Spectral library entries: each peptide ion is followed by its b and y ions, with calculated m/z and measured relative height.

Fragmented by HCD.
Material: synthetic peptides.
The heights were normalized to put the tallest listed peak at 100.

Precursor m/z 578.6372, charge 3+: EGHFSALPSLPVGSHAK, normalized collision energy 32
147.113	2	y1
218.150	2	y2
324.130	5	b3
348.195	49	y7^2
355.209	5	y3
371.680	2	b7^2
404.737	3	y8^2
420.206	3	b8^2
442.241	3	y4
463.722	1	b9^2
471.199	5	b4
496.780	6	y10^2
499.262	24	y5
558.231	4	b5
598.331	16	y6
629.268	22	b6
695.383	100	y7
742.352	59	b7
808.468	5	y8
895.500	8	y9
926.437	13	b9
992.552	6	y10
1039.521	3	b10

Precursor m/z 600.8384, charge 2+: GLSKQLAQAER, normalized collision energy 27
171.113	11	b2
175.119	15	y1
258.145	7	b3
304.162	5	y2
344.193	3	y6^2
375.199	14	y3
386.240	11	b4
472.270	35	y8^2
503.257	22	y4
514.298	23	b5
515.786	85	y9^2
572.328	7	y10^2
574.294	60	y5
627.382	20	b6
687.378	66	y6
698.420	7	b7
815.437	100	y7
826.478	4	b8
897.515	3	b9
943.532	10	y8
1026.558	7	b10
1030.564	17	y9

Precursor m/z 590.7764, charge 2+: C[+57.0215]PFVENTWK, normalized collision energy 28
147.113	26	y1
258.091	23	b2
333.192	20	y2
405.159	49	b3
434.240	8	y3
462.235	11	y7^2
504.228	15	b4
510.761	100	y8^2
548.283	24	y4
633.270	7	b5
677.325	85	y5
776.394	76	y6
848.361	11	b7
923.462	91	y7
1020.515	31	y8

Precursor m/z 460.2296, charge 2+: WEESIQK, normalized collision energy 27
147.113	23	y1
275.171	22	y2
316.129	19	b2
388.255	8	y3
445.172	4	b3
475.287	29	y4
532.204	2	b4
604.330	87	y5
645.288	2	b5
733.373	100	y6

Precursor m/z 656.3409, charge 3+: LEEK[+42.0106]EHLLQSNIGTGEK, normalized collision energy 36
147.113	34	y1
243.134	68	b2
276.155	7	y2
333.177	34	y3
404.695	8	b6^2
434.225	29	y4
491.246	100	y5
604.330	33	y6
648.849	23	y12^2
718.373	17	y7
798.423	21	y14^2
805.405	67	y8
808.384	43	b6
846.434	18	b15^2
862.944	32	y15^2
921.468	38	b7
927.466	38	y16^2
933.464	46	y9
1034.552	9	b8
1046.548	66	y10
1159.632	27	y11
1296.691	22	y12

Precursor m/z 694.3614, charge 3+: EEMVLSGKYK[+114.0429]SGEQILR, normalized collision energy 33
175.119	13	y1
259.092	56	b2
288.203	8	y2
390.133	29	b3
529.346	11	y4
604.325	8	y9^2
668.373	23	y10^2
696.883	37	y11^2
715.410	24	y6
740.399	100	y12^2
796.941	96	y13^2
802.442	53	y7
846.476	42	y14^2
911.996	21	y15^2
1044.580	37	y8
1207.643	45	y9

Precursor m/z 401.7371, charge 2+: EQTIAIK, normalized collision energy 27
147.113	42	y1
258.108	6	b2
260.197	35	y2
273.186	2	y5^2
331.234	100	y3
444.318	19	y4
543.277	2	b5
545.366	59	y5
673.424	2	y6